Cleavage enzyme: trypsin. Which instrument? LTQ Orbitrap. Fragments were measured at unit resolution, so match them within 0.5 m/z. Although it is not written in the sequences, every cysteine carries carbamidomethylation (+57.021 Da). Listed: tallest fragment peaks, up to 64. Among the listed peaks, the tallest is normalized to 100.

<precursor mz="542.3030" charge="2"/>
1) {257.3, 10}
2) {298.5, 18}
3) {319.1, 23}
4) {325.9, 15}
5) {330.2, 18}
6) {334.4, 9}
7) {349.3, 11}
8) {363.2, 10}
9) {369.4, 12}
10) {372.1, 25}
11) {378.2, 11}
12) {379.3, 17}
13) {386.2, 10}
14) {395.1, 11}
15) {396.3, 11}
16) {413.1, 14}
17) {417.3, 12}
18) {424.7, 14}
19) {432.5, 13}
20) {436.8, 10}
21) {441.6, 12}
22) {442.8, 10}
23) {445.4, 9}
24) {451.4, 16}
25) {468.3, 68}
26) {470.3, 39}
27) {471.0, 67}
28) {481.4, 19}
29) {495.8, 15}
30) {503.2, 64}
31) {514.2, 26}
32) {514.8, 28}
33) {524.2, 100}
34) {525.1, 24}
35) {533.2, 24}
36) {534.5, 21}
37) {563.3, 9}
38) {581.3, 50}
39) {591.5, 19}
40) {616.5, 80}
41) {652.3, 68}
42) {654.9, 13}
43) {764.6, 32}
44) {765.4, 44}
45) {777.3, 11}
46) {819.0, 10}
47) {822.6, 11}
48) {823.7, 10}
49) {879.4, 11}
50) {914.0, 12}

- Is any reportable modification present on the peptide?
  Nope.

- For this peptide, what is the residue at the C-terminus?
  Alanine, A.

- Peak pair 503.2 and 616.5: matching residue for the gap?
  A gap of 113.3 fits leucine or isoleucine (L/I), residue mass 113.1.

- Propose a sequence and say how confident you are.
  - TLPGVLALNDA [99%]

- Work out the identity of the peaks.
  y3: 319.1
b5: 468.3
y5: 503.2
precursor-18^2+: 533.2
b6-18: 563.3
b6: 581.3
y6: 616.5
b7: 652.3
b8: 765.4
b9: 879.4